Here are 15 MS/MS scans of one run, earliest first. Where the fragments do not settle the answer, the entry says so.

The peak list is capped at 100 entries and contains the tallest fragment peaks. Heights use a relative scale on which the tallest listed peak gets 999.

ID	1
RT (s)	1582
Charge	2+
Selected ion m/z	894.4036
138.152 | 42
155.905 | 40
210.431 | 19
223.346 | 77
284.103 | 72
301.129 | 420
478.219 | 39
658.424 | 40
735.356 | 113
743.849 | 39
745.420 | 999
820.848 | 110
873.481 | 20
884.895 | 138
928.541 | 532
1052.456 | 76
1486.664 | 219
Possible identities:
* YHPDRNPGDKESEDK with an M+1 precursor | 90%
Taxon: Pseudomonas putida
Matched peaks: 301.13 b2; 1486.66 y13; 884.90 prec-18(2+); 735.36 y6; 820.85 b14(2+); 1052.46 b9; 478.22 y4; 743.85 y13(2+)

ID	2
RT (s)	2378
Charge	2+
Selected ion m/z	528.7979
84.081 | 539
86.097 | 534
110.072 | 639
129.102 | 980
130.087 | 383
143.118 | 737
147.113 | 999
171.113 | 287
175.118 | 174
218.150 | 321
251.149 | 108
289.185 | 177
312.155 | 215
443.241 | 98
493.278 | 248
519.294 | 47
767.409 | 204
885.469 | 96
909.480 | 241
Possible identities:
* GIVERPDAAK with an M+1 precursor | 85%
* anything else | 15%
Taxon: Pseudomonas putida
Matched peaks: 147.11 y1; 129.10 y1-18; 143.12 a2; 84.08 immonium K-17; 86.10 immonium L/I; 130.09 y1-17; 218.15 y2; 171.11 b2; 909.48 b9; 767.41 b7; 289.19 y3; 443.24 y8(2+); 885.47 y8; 519.29 prec-18(2+)

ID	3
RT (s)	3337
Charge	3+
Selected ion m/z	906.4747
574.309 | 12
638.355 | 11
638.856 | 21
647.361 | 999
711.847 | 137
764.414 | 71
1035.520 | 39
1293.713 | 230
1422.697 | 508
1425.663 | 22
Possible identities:
* GASRQFQHEGVTITVTGISKGAGM[Oxidation]IR | 30%
* anything else | 70%
Matched peaks: none

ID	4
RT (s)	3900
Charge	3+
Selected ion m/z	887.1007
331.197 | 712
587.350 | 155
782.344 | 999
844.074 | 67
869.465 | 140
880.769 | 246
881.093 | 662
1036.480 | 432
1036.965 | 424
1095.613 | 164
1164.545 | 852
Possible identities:
* MISDESDRFNPRDPKPADAGKPSK with an M+1 precursor | 60%
* anything else | 40%
Matched peaks: 782.34 b13(2+); 1164.55 b21(2+); 331.20 y3; 881.09 prec-17(3+); 1036.48 b18(2+); 880.77 prec-18(3+); 1095.61 y11; 587.35 y6

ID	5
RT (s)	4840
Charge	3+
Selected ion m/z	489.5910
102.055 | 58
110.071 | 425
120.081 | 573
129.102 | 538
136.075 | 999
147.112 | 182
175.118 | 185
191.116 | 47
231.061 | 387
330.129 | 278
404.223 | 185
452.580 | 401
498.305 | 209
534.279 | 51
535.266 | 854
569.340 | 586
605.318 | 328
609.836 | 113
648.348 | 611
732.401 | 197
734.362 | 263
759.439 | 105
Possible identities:
* RLLDAYEAAC[Carbamidomethyl]RK with an M+1 precursor | 99%
Taxon: Pseudomonas putida
Matched peaks: 136.08 immonium Y; 569.34 b5; 129.10 y1-18; 605.32 y5; 734.36 y6; 498.31 b4; 732.40 b6; 147.11 y1; 102.06 immonium E; 534.28 y4

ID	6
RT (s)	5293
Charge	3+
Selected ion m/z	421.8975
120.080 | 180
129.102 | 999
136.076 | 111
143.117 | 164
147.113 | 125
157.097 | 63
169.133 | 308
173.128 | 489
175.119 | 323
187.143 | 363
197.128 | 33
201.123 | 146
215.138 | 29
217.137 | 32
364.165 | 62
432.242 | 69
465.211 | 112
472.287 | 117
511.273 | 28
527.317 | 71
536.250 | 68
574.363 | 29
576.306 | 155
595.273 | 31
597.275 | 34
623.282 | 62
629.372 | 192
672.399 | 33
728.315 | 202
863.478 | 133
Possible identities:
* GKLLDISATGC[Carbamidomethyl]K with an M+1 precursor | 90%
Taxon: Pseudomonas putida
Matched peaks: 129.10 y1-18; 147.11 y1; 465.21 y4; 527.32 b5; 536.25 y5; 364.17 y3; 623.28 y6

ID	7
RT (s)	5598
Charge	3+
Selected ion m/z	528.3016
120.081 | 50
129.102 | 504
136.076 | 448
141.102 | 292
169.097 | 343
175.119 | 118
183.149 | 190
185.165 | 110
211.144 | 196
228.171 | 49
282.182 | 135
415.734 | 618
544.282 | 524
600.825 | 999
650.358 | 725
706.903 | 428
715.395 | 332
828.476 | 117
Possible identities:
* APLVIAADGANSAVRR with an M+2 precursor | 90%
Taxon: Pseudomonas putida
Matched peaks: 600.83 y12(2+); 650.36 y13(2+); 415.73 y8(2+); 544.28 y11(2+); 706.90 y14(2+); 169.10 b2; 141.10 a2; 211.14 int(PL); 183.15 int(PL-28); 282.18 b3; 175.12 y1

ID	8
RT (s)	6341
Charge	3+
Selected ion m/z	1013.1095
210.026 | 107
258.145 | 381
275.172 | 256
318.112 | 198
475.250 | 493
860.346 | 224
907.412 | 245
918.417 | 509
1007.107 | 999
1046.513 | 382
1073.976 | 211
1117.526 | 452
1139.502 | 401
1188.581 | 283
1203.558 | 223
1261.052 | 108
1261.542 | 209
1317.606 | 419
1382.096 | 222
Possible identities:
* MGEAQDKMN[Deamidated]EAAEENAEAAKDQAEAEQK | 35%
* MGEAQDKMNEAAEEN[Deamidated]AEAAKDQAEAEQK | 35%
* MGEAQDKMNEAAEENAEAAKDQAEAEQK with an M+1 precursor | 10%
* anything else | 20%
Matched peaks for the leading candidate: 1007.11 prec-18(3+); 918.42 y8; 475.25 y4; 1117.53 y10; 1317.61 y12; 1139.50 y21(2+); 1046.51 y9; 258.15 y2-17; 1188.58 y11; 275.17 y2; 907.41 y17-18(2+); 1203.56 y22(2+); 1382.10 b26(2+); 1073.98 y20(2+); 318.11 b3; 1261.05 y23(2+)

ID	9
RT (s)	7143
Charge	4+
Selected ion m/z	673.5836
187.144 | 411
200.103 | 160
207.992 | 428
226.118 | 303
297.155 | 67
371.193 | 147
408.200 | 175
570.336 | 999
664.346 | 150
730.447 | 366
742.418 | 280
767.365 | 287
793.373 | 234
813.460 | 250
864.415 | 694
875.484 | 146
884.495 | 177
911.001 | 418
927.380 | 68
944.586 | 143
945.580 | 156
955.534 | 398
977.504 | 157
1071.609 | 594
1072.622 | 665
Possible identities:
* ENPQAQVPQAADSNQDLAATAPGQLR with an M+1 precursor | 60%
* anything else | 40%
Matched peaks: 570.34 y5; 864.42 b8; 226.12 int(APG); 767.37 b7; 742.42 y7; 813.46 y8; 884.50 y9; 371.19 int(DLAA); 297.16 int(PQA)

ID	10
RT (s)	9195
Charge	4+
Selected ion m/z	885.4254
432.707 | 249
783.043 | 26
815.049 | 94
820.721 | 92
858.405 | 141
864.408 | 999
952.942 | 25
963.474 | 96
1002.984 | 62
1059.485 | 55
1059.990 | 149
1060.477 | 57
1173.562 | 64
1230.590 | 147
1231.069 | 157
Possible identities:
* MDLLGWDSC[Carbamidomethyl]DIIIVTGDAYVDHPSFGMAIIGR with an M+1 precursor | 60%
* anything else | 40%
Matched peaks: none

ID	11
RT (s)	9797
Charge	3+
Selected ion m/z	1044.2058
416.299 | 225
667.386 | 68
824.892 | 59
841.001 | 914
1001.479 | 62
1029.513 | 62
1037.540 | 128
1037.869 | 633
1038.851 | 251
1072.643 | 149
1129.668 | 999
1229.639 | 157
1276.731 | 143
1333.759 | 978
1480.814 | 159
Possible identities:
* ETIENAKIDTVM[Oxidation]SNSFGFGGTNATLVLKR with an M+1 precursor | 55%
* anything else | 45%
Matched peaks: 1129.67 y11; 1333.76 y13; 1037.87 prec-18(3+); 416.30 y3; 1480.81 y14; 1072.64 y10; 1276.73 y12; 667.39 y13(2+)

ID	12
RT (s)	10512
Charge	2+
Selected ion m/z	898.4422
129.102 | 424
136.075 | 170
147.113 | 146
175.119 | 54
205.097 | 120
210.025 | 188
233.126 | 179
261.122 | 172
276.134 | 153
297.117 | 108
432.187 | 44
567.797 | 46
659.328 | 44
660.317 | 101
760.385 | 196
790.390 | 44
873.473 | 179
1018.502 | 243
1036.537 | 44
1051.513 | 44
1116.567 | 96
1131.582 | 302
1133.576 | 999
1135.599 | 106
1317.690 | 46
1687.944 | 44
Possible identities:
* EQGYSVLDLTDNELAK with an M+1 precursor | 90%
Taxon: Pseudomonas putida
Matched peaks: 129.10 y1-18; 1131.58 y10; 1018.50 y9; 760.39 y14-18(2+); 136.08 immonium Y; 147.11 y1; 297.12 b3-18; 1317.69 y12; 790.39 y7

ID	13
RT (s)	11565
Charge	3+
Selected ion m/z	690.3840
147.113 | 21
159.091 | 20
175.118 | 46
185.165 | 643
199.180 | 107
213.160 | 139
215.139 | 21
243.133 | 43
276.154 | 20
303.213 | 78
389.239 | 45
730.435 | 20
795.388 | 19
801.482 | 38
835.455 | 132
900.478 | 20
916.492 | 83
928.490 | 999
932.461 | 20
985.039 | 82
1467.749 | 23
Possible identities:
* VIGEGEQARVEVALLDLEK with an M+1 precursor | 75%
* VIGEGERARAEVALLDLEK with an M+1 precursor | 15%
Matched peaks for the leading candidate: 928.49 y17(2+); 185.17 a2; 213.16 b2; 835.46 y15(2+); 985.04 y18(2+); 389.24 y3; 243.13 int(LE); 147.11 y1; 215.14 int(LE-28); 276.15 y2; 730.44 y6

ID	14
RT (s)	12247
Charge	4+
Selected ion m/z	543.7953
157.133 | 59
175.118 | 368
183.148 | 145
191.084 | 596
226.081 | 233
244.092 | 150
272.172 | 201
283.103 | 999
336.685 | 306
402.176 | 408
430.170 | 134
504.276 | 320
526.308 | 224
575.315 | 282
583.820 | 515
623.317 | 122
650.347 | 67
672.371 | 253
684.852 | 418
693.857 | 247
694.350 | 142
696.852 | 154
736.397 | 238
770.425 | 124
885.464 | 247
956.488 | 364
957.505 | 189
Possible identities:
* RADLGLFFLHESIPASLER with an M+1 precursor | 90%
Taxon: Pseudomonas putida
Matched peaks: 684.85 b12-18(2+); 175.12 y1; 504.28 y4; 336.69 y6(2+); 575.32 y5; 672.37 y6; 693.86 b12(2+); 650.35 b11(2+)

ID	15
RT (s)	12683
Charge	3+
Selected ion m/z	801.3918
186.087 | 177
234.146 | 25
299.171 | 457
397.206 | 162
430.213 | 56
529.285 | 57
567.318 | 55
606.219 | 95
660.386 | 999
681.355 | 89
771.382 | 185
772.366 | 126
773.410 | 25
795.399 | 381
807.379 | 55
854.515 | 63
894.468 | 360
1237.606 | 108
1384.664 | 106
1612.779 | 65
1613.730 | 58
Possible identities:
* NAIMVNQPM[Oxidation]FDDIVNNGLYSK with an M+3 precursor | 85%
* anything else | 15%
Taxon: Pseudomonas putida
Matched peaks: 299.17 b3; 795.40 y7; 894.47 y8; 771.38 b7; 186.09 b2; 397.21 y3; 1237.61 y11; 1384.66 y12; 681.36 y6; 529.29 b5; 430.21 b4; 567.32 y5; 234.15 y2

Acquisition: The material is from Pseudomonas putida KT2440. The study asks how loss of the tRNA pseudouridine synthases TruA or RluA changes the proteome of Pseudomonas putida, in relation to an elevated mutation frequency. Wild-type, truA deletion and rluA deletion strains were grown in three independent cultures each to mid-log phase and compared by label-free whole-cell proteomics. Experimental condition: strain: PaW85 (KT2440 isogenic); material: whole cells; genotype: rluA deletion; medium: M9 glucose + casamino acids; time: mid-log phase. The proteins had been digested by trypsin. The experiment used LTQ Orbitrap XL as its mass spectrometer.